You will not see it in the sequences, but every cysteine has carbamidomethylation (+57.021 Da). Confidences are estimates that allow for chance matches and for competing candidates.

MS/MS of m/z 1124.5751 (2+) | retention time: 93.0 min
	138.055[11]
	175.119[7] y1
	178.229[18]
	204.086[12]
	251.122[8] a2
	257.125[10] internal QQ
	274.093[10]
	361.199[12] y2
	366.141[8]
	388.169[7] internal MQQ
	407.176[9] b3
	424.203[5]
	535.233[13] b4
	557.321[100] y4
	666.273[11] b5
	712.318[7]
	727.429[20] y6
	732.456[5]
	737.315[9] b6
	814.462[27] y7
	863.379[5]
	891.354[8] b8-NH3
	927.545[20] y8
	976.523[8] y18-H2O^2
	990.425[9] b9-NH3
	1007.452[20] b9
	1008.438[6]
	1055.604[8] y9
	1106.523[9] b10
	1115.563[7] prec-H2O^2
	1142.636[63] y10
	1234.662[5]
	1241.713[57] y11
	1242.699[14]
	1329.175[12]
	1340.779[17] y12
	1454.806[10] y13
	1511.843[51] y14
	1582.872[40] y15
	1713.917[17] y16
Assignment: FMQQMAGNVVSQLSGLPVWR
Match probability: 99%
Mods: none | Monoisotopic mass: 2247.1293 Da | Intensity explained: 83% | Bond coverage: 15 of 19 | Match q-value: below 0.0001 | From protein: Protein tweety homolog 2 (Ttyh2, Q3TH73) | Position in protein: 173-192 | Measured neutral mass: 2247.136 Da

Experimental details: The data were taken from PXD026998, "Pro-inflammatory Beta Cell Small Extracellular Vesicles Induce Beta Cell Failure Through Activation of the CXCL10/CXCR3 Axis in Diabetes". Sample source (organism): Mus musculus. Recorded for this sample: strain: MIN6; material: small extracellular vesicles from beta cells. Protease used: trypsin. These are HCD spectra acquired on Orbitrap Fusion Lumos.